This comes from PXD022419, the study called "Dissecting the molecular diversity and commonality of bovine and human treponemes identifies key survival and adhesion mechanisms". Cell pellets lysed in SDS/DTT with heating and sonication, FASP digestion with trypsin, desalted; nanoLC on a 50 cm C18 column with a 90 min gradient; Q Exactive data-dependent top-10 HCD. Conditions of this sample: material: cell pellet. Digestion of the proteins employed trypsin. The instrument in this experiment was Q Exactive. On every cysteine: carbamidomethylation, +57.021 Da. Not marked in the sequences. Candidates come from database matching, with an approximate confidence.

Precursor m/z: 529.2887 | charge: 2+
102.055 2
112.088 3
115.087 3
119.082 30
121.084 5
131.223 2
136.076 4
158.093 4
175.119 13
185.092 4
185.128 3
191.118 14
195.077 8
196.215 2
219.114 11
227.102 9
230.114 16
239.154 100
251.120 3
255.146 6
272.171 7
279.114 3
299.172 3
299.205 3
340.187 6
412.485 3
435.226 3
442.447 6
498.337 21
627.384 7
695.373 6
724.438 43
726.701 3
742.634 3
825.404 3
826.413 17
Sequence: FADPELLPR (confident)
Modifications: none
Chemical formula: C49H76N12O14
Theoretical neutral mass: 1056.5604 Da
Error: +2.3 ppm
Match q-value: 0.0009
Protein match: GerMN domain-containing protein (HMPREF9195_02105, A0AA87TE97)
Residues whose order the peaks leave open: F1-A2
Fragment ions:
ion	m/z
y6	724.438
y4	498.337
a2	191.118
y1	175.119
b2	219.114
y2	272.171
y5	627.384
int. PEL	340.187
y2-NH3	255.146
y1-NH3	158.093
imm(R-NH3)	112.088
imm(E)	102.055